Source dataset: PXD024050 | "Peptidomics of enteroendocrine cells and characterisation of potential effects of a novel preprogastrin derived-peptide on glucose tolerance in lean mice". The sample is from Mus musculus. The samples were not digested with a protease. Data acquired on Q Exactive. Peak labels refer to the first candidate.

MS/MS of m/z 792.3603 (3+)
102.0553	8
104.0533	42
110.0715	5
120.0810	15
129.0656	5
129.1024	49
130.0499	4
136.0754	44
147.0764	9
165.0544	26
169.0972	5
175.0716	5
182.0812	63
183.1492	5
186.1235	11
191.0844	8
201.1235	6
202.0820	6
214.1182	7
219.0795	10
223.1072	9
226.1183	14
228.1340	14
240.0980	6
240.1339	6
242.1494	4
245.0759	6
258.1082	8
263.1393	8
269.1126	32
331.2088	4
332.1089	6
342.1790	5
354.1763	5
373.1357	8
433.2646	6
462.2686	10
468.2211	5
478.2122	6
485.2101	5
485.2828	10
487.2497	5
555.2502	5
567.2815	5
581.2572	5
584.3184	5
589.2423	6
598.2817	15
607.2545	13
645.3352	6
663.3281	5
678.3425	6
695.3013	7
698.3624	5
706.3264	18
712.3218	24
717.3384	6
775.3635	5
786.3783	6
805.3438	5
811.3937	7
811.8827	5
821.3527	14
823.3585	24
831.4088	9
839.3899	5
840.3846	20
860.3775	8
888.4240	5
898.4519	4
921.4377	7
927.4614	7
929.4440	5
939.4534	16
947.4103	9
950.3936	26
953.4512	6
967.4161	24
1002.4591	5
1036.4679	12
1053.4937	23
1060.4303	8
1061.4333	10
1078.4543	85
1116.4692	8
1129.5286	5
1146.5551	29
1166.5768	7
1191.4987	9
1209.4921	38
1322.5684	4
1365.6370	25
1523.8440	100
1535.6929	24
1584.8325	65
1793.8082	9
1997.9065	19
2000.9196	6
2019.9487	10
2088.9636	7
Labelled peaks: y1+ at 182.08, y2+ at 269.11, y5+ at 598.28, y6+ at 712.32, y7+ at 840.38, y8+ at 939.45, y9+ at 1053.49, y10+ at 1166.58, b2+ at 219.08, b4+ at 478.21, b5+ at 607.25, b6+ at 706.33, b7+ at 821.35, b8+ at 950.39, b9+ at 1078.45, b10+ at 1209.49, b11+ at 1322.57, b13+ at 1535.69, b16++ at 953.45, b17+ at 2019.95, y5-NH3+ at 581.26, y6-NH3+ at 695.30, y7-NH3+ at 823.36, y8-H2O+ at 921.44, y9-NH3+ at 1036.47, b3-H2O+ at 332.11, b5-H2O+ at 589.24, b9-H2O+ at 1060.43, b9-NH3+ at 1061.43, b18-H2O+ at 2088.96, a2+ at 191.08, int SS-CO at 147.08, int SS at 175.07, int NV-CO at 186.12, int NS at 202.08, int NV at 214.12, int LN at 228.13, int EQ-H2O at 240.10, int DE at 245.08, int EQ at 258.11, int NVQ at 342.18, int DEQ at 373.14, immonium E at 102.06, immonium M at 104.05, immonium Y at 136.08
Rank 1: MSMKEVDEQMLNVQNKNSSY (secure)
PTMs: none
Elemental formula: C97H159N27O36S3
Calculated monoisotopic mass: 2374.0603 Da
Error: -0.5 ppm
Matched intensity: 54%
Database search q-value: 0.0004
Precursor neutral mass: 2374.059 Da
Order not fixed by the main ion series: M1-S2, M3-K4